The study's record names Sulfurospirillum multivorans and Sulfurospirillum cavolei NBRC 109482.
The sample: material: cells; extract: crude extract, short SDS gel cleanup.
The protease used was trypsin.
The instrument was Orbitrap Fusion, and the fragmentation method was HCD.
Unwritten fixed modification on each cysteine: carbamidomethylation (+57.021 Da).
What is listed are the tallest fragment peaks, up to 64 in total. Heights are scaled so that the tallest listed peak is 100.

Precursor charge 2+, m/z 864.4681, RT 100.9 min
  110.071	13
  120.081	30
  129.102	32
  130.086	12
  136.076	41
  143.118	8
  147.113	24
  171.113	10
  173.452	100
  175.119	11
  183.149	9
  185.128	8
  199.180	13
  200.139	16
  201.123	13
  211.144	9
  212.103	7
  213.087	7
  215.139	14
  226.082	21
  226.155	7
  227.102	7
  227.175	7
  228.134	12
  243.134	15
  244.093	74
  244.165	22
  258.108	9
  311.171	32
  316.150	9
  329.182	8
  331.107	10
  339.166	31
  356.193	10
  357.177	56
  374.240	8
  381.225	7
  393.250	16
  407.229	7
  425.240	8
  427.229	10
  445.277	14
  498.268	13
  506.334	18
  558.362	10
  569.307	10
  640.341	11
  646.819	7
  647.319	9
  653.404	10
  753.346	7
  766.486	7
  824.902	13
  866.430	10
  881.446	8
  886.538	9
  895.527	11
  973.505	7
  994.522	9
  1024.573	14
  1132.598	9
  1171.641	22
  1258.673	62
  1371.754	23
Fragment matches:
147.113 y1 +K
393.250 y3 +FV
506.334 y4 +L
653.404 y5 +F
766.486 y6 +L
895.527 y7 +E
1024.573 y8 +E
1171.641 y9 +F
1258.673 y10 +S
1371.754 y11 +L
244.093 b2 +EN
357.177 b3 +L
129.102 y1-H2O
130.086 y1-NH3
226.082 b2-H2O
339.166 b3-H2O
329.182 a3
199.180 int LL-CO
200.139 int NL-CO
201.123 int LS
227.175 int LL
228.134 int NL
120.081 Imm-F
Suggested sequence: ENLLSFEELFLFVK
Match confidence: confident
Next best: none close
Modified residues: none
Calculated monoisotopic mass: 1726.9182 Da
Mass error: +2.0 ppm
Matched intensity: 49%
Bond coverage: 11 of 13
Taxon: Sulfurospirillum multivorans
Precursor neutral mass: 1726.922 Da
Looks chimeric with: ELLSAAQM[Oxidation]IGEEMSEATNLIANIK (3+, m/z 864.77): b2 243.134, y3 374.240, y4 445.277, y5 558.362, y8 886.538, b9 973.505